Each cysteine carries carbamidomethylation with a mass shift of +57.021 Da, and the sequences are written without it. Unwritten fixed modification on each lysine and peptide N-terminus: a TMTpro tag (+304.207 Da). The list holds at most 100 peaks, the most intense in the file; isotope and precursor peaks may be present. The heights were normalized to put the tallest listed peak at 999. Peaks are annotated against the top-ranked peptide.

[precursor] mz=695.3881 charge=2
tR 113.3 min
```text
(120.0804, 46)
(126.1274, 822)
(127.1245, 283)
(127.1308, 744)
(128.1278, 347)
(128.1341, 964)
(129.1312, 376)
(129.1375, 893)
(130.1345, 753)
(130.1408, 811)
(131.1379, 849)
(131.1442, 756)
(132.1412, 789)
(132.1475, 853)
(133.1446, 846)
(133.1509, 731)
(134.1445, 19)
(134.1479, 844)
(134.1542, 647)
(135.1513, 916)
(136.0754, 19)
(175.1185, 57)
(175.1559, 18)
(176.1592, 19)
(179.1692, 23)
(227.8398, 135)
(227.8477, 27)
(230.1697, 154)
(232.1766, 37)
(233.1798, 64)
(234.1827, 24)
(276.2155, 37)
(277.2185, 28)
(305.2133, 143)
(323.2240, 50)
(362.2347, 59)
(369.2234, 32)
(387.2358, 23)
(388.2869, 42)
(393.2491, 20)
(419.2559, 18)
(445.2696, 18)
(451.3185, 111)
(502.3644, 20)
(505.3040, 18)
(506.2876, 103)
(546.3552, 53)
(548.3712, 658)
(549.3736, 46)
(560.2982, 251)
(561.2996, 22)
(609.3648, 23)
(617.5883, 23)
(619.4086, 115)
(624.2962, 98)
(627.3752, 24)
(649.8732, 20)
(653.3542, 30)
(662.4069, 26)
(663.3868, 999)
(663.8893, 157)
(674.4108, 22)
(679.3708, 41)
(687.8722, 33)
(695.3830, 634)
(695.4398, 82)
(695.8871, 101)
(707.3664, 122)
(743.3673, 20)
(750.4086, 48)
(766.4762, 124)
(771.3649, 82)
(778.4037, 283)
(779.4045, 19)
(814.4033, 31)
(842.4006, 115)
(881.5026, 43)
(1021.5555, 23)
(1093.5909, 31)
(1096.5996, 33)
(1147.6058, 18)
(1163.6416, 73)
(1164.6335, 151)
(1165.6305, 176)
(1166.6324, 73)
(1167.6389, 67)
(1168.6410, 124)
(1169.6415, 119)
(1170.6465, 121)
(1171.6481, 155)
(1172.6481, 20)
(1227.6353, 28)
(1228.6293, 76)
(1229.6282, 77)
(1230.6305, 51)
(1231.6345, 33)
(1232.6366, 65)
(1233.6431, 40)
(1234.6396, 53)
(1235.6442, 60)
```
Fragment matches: 451.32 is y1+, 548.37 is y2+, 619.41 is y3+, 766.48 is y4+, 881.50 is y5+, 362.23 is b1+, 624.30 is b3+, 771.36 is b4+, 842.40 is b5+, 445.27 is b2-CH4SO+, 560.30 is b3-CH4SO+, 707.37 is b4-CH4SO+, 778.40 is b5-CH4SO+, 743.37 is a4+, 814.40 is a5+, 663.39 is precursor-CH4SO++, 695.38 is precursor++, 120.08 is imm(F), 305.21 is intact tag, 126.13 is reporter, 127.12 is reporter, 127.13 is reporter, 128.13 is reporter, 128.13 is reporter, 129.13 is reporter, 129.14 is reporter, 130.13 is reporter, 130.14 is reporter, 131.14 is reporter, 131.14 is reporter, 132.14 is reporter, 132.15 is reporter, 133.14 is reporter, 133.15 is reporter, 134.14 is reporter, 134.15 is reporter, 134.15 is reporter, 135.15 is reporter, 549.37 is y2+ M+1, 561.30 is b3-CH4SO+ M+1, 663.89 is precursor-CH4SO++ M+1, 695.89 is precursor++ M+1, 779.40 is b5-CH4SO+ M+1
Assignment: GM[Oxidation]DFAPK
Confidence in the match: confident, 99%
Molecular formula: C50[13C]14H102N10[15N]4O17S; Share of listed intensity explained: 85%; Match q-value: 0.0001; From protein: Superkiller complex protein 2 (SKIC2, Q15477); Protein positions: 193-199; Precursor neutral mass: 1388.762 Da

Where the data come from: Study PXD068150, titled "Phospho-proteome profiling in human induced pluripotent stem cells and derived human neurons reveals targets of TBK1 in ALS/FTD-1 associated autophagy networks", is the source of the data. Material from Homo sapiens was analysed. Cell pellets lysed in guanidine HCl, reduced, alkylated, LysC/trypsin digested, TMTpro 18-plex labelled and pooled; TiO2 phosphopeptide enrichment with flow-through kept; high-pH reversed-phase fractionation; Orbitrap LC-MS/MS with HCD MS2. Experimental condition: method: TMTpro 18-plex, Orbitrap HCD MS2. Proteolysis was carried out with trypsin. The experiment used HCD for fragmentation.